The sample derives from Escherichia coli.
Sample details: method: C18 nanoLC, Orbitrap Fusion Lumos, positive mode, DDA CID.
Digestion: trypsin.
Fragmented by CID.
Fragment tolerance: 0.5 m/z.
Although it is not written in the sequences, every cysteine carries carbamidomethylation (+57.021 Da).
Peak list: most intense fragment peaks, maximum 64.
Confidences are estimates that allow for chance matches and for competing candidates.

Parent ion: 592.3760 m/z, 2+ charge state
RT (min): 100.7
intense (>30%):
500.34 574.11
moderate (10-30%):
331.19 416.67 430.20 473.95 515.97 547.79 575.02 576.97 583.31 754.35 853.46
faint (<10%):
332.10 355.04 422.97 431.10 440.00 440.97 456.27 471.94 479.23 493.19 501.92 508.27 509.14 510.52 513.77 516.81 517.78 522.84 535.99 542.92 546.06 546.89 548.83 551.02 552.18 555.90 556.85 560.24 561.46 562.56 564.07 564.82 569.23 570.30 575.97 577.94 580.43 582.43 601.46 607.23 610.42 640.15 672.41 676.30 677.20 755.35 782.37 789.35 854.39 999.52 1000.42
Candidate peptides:
- ALPLLVFVPSK | secure
Molecular formula: C59H98N12O13
Matched intensity: 50%
Bonds covered: 6 of 10
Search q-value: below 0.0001
Taxon: Escherichia coli
Residues whose order the peaks leave open: A1-L2, P3-L4, P9-K11
Labelled peaks: 331.19 [y3] | 430.20 [y4] | 676.30 [y6] | 789.35 [y7] | 999.52 [y9] | 500.34 [y9^2+] | 508.27 [b5] | 607.23 [b6] | 754.35 [b7] | 853.46 [b8] | 560.24 [y5-17] | 547.79 [y10-18^2+] | 583.31 [p-18^2+] | 431.10 [y4 iso1] | 677.20 [y6 iso1] | 755.35 [b7 iso1] | 854.39 [b8 iso1] | 1000.42 [y9 iso1]